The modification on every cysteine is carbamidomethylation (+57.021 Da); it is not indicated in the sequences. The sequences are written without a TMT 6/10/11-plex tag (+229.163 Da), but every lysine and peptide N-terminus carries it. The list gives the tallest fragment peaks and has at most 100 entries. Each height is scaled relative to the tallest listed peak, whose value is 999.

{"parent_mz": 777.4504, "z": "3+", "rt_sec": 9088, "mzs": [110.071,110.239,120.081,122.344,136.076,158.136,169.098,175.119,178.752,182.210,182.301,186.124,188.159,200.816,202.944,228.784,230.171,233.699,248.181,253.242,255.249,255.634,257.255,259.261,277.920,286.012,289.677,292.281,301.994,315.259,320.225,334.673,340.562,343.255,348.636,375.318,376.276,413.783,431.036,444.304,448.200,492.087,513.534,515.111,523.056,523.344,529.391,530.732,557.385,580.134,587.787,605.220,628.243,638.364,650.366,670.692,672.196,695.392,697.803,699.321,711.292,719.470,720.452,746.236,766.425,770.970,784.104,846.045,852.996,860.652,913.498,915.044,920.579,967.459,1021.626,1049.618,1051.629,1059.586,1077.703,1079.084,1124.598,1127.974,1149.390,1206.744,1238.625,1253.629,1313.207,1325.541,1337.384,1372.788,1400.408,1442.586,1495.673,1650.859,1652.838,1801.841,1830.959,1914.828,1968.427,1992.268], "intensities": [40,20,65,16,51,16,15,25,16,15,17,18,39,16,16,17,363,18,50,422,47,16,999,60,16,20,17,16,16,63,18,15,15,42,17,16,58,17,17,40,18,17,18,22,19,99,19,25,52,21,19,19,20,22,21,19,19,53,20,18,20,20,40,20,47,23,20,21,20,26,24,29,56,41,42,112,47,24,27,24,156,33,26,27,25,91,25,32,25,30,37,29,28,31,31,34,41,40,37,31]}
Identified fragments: tag ion (230.171); y(8) (1124.598); y(2) (523.344); y(9) (1253.629); Imm-F (120.081); a(1) (315.259); y(1) (376.276); y(4) (695.392); b(3) (557.385); Imm-Y (136.076); y(5) (766.425); b(1) (343.255); b(2) (444.304); b(4) (720.452); b(5) (1077.703); b(6) (1206.744); y(6) (913.498); y(3) (638.364); int. YKE (650.366); a(3) (529.391)
Possible peptides: {"ITLYKEPNFAGDFK": 0.99}
Modifications: only the fixed ones; Formula: C102[13C]12H175N20[15N]3O28; Monoisotopic mass: 2329.3291 Da; Precursor mass error: +0.1 ppm; Share of listed intensity explained: 28%; Observed mass: 2329.329 Da; Order taken from the database: P7-N8

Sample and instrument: The material is from Mytilus galloprovincialis. Conditions of this sample: run type: fraction series; material: gills; mixed conditions: control, solvent control (acetone) and TDCPP 10 µg/L at 7 and 28 days; extract: high pH reversed-phase peptide fraction; fraction: fraction 7. Proteins were cut into peptides with trypsin. Spectra from LTQ Orbitrap Elite.